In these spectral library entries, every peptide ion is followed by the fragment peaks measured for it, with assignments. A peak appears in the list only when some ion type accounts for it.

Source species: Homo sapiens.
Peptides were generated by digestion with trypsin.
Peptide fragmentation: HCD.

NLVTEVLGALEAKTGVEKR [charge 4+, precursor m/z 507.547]
> 102.055 = 266 "imm(E)"
> 175.119 = 370 "y1"
> 200.139 = 999 "a2"
> 228.134 = 353 "b2"
> 242.149 = 262 "internal-LGA"
> 286.140 = 85 "internal-GVE"
> 303.214 = 273 "y2"
> 312.154 = 186 "internal-VTE-H2O"
> 314.174 = 91 "internal-ALE"
> 327.203 = 213 "b3"
> 330.166 = 174 "internal-VTE"
> 432.257 = 82 "y3"
> 444.769 = 91 "y8++"
> 500.285 = 208 "y9-H2O++"
> 509.290 = 166 "y9++"
> 557.297 = 104 "b5"
> 565.830 = 197 "y10++"
> 588.350 = 288 "y5"
> 601.350 = 128 "y11++"
> 629.860 = 621 "y12++"
> 656.367 = 75 "b6"
> 672.378 = 98 "y6-NH3"
> 686.405 = 362 "y13++"
> 689.395 = 484 "y6"
> 735.933 = 196 "y14++"
> 800.469 = 122 "y15++"
> 817.492 = 237 "y7"
> 888.528 = 353 "y8"
> 1017.572 = 200 "y9"
> 1130.656 = 104 "y10"
> 1258.710 = 113 "y12"
ID confidence: confident